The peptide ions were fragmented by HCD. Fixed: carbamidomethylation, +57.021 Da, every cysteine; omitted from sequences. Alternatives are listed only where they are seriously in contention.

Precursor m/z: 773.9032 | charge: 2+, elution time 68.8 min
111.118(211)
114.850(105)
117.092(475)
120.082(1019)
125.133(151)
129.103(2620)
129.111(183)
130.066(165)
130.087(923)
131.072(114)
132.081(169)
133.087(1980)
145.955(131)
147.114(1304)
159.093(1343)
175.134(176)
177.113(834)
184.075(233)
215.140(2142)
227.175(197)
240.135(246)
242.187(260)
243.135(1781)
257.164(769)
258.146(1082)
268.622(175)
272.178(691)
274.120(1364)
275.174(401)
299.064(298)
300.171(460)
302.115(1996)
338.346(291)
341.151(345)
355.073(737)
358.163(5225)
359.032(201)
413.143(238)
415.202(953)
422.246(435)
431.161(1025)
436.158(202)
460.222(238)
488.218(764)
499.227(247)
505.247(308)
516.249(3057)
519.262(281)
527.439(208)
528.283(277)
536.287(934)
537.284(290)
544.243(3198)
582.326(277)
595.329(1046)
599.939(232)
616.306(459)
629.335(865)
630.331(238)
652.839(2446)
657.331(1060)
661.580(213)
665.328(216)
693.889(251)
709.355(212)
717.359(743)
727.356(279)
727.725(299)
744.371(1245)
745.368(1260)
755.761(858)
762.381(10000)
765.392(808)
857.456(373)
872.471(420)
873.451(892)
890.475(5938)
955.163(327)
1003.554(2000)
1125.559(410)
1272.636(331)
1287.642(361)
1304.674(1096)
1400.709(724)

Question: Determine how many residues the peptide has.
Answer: 12 residues in total.

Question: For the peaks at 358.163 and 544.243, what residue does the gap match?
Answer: The residue matching the gap of 186.080 is tryptophan (W), residue mass 186.079.

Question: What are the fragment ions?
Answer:
ion	m/z
y1 +K	147.114
y2 +Q	275.174
y3 +F	422.246
y4 +N	536.287
y5 +E	665.328
y6 +P	762.381
y7 +K	890.475
y8 +I	1003.554
y9++ +W	595.329
y10 +D	1304.674
y10++	652.839
y11++ +E	717.359
b2 +LE	243.135
b3 +D	358.163
b4 +W	544.243
b5 +I	657.331
b9	1125.559
b10 +F	1272.636
b11 +Q	1400.709
y1-H2O	129.103
y1-NH3	130.087
y2-H2O	257.164
y2-NH3	258.146
y4-NH3	519.262
y6-H2O	744.371
y6-NH3	745.368
y7-H2O	872.471
y7-NH3	873.451
y10-NH3	1287.642
a2	215.140
a4	516.249
a5	629.335
prec-NH3++	765.392
int IK	242.187
int WI-CO	272.178
int DW-CO	274.120
int WI	300.171
int DW	302.115
int PEN	341.151
int DWI	415.202
int EDW	431.161
int PENF	488.218
imm. F	120.082
imm. W	159.093

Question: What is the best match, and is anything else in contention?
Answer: LEDWIKPENFQK, very strong